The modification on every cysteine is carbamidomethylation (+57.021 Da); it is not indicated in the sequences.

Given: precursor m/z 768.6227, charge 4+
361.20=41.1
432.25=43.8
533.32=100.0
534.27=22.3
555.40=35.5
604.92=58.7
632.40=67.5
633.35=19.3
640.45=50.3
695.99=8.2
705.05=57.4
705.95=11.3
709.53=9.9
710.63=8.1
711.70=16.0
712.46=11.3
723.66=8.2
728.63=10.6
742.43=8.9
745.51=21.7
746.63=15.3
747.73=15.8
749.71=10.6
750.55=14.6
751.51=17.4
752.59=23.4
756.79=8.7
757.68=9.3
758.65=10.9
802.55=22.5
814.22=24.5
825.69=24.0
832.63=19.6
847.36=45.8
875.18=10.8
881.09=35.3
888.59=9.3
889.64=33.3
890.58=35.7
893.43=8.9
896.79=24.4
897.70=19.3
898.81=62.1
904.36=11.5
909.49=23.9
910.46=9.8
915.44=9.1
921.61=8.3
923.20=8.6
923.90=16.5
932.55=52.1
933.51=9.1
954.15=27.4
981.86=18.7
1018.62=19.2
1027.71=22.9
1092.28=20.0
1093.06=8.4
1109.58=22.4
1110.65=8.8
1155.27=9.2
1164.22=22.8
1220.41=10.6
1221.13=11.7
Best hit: HEIISEAEAEVAEIQEQFQ[+0.9840]SGLVTAGER (confidence 0.70) / HEIISEAEAEVAEIQ[+0.9840]EQFQSGLVTAGER (confidence 0.15) / HEIISEAEAEVAEIQEQ[+0.9840]FQSGLVTAGER (confidence 0.05)
The doubt is over which residue is modified.
Interpreted peaks (top candidate):
361.20: y3 +GER
432.25: y4 +A
533.32: y5 +T
632.40: y6 +V
745.51: y7 +L
802.55: y8 +G
889.64: y9 +S
1018.62: y10 +Q[+0.9840]
832.63: y15^2+
932.55: y17^2+ +AE
709.53: b6
909.49: b8 +AE
1109.58: b10 +AE
555.40: b10^2+
604.92: b11^2+ +V
640.45: b12^2+ +A
705.05: b13^2+ +E
825.69: b15^2+ +IQ
954.15: b17^2+ +EQ
1027.71: b18^2+ +F
1092.28: b19^2+ +Q[+0.9840]
1164.22: b21^2+ +SG
881.09: b16-H2O^2+
1155.27: b21-H2O^2+
534.27: y5 isotope
633.35: y6 isotope
910.46: b8 isotope
1110.65: b10 isotope

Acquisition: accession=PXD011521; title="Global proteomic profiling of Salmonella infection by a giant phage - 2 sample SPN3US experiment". The proteins underwent trypsin digestion. Acquisition instrument: LTQ Orbitrap Velos. Fragments were measured at unit resolution, so match them within 0.5 m/z.